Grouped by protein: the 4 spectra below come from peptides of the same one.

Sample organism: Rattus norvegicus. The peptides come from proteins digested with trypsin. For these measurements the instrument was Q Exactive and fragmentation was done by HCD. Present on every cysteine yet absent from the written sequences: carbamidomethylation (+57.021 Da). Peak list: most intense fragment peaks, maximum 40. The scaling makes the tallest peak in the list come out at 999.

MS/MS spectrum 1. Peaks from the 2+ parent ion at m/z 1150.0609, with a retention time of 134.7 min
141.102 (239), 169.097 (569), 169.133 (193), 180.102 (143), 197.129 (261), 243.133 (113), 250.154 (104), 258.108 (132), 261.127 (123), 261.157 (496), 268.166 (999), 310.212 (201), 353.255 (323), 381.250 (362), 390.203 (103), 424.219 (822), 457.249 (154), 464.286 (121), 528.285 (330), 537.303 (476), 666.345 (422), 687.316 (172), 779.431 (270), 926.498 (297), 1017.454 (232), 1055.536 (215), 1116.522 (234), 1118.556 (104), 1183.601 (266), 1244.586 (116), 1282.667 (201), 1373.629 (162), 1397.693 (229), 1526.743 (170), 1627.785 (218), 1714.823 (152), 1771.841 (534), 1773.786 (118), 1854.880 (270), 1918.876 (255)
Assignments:
ion	m/z
a2	141.102
b2	169.097
int. PV-CO	169.133
int. PV	197.129
int. LE	243.133
b3-H2O	250.154
int. QE	258.108
int. IM(ox)	261.127
y2	261.157
b3	268.166
int. PVI	310.212
a4	353.255
b4	381.250
int. EFL	390.203
y3	424.219
int. PVIM(ox)	457.249
b5-CH4SO	464.286
b5	528.285
y4	537.303
y5	666.345
y6	779.431
y7	926.498
b10	1017.454
y8	1055.536
b11	1116.522
y9	1183.601
b12	1244.586
y10	1282.667
b13	1373.629
y11	1397.693
y12	1526.743
y13	1627.785
y14	1714.823
y15	1771.841
y16-CH4SO	1854.880
y16	1918.876
Possible identities:
1. APVIM(ox)GSTEDVQEFLEIYNK, probability 99%

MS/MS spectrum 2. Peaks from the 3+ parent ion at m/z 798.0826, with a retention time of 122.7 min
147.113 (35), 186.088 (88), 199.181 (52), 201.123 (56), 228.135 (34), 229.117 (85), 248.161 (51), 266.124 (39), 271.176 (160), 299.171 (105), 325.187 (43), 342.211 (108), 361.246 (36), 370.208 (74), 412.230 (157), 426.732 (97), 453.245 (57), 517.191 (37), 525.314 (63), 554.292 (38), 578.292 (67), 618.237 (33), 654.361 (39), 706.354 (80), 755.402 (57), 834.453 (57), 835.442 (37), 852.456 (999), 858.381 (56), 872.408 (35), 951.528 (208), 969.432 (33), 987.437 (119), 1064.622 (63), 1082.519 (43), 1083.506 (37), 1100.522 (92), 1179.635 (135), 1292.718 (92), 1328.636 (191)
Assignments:
ion	m/z
y1	147.113
b3	186.088
int. DI-CO	201.123
int. GGL	228.135
int. DI	229.117
int. HQ	266.124
a4	271.176
b4	299.171
a5	342.211
b5	370.208
y3	412.230
y7++	426.732
b6-H2O	453.245
y4	525.314
b7-H2O	554.292
int. PTEIH	578.292
y5	654.361
int. PTEIHQ	706.354
y6	755.402
y7-H2O	834.453
y7	852.456
b10	872.408
y8	951.528
b11-H2O	969.432
b11	987.437
b12-H2O	1082.519
b12	1100.522
y10	1179.635
y11	1292.718
b14	1328.636
Possible identities:
1. AGGLATTGNEDILDIVPTEIHQK, probability 99%

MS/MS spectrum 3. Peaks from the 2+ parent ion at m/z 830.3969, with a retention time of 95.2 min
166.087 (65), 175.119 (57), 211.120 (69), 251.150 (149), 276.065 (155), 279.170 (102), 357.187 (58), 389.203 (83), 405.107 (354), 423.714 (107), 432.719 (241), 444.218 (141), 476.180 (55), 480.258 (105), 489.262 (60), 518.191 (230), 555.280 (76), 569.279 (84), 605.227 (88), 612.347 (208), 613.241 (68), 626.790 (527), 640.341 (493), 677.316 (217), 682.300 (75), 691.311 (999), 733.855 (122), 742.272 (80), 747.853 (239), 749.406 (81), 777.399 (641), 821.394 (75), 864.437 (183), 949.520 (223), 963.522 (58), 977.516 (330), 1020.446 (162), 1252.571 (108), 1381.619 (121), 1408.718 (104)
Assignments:
ion	m/z
y1	166.087
b2-NH3	211.120
int. CD	276.065
y2	279.170
b3	357.187
b7++	389.203
int. CDE	405.107
b8-H2O++	423.714
b8++	432.719
b4	444.218
int. SICD	476.180
b9-H2O++	480.258
b9++	489.262
int. ICDE	518.191
b10++	569.279
a6	612.347
b11++	626.790
b6	640.341
b12-H2O++	682.300
b12++	691.311
b13++	747.853
a7	749.406
b7	777.399
parent-H2O++	821.394
b8	864.437
a9	949.520
b9	977.516
y8	1020.446
b11	1252.571
b12	1381.619
Possible identities:
1. ARESPVHSICDELF, probability 99%

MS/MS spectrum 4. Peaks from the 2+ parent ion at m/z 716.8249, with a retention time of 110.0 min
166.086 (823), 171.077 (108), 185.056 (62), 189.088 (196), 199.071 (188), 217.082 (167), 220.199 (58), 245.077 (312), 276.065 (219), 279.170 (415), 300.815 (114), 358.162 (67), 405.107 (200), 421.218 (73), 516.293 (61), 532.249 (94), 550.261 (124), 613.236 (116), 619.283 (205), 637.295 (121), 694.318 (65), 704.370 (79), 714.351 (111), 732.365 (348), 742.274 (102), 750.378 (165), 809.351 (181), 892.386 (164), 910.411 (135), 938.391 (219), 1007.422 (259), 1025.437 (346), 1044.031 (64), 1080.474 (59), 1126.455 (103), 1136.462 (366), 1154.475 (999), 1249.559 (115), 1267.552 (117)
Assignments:
ion	m/z
y1	166.086
a2	189.088
b2-H2O	199.071
b2	217.082
int. DE	245.077
int. CD	276.065
y2	279.170
int. DEL	358.162
int. CDE	405.107
int. SPVH	421.218
b5-H2O	532.249
b5	550.261
b6-H2O	619.283
b6	637.295
b7-H2O	732.365
b7	750.378
b8	910.411
b9-H2O	1007.422
b9	1025.437
b10-H2O	1136.462
b10	1154.475
b11-H2O	1249.559
b11	1267.552
Possible identities:
1. ESPVHSICDELF, probability 99%

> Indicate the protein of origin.
Fructose-1,6-bisphosphatase 1 (Fbp1, P19112).

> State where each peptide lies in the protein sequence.
AGGLATTGNEDILDIVPTEIHQK (292-314), APVIMGSTEDVQEFLEIYNK (315-334), ARESPVHSICDELF (350-363), ESPVHSICDELF (352-363).

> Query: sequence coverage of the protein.
A total of 57 of 363 residues (16%).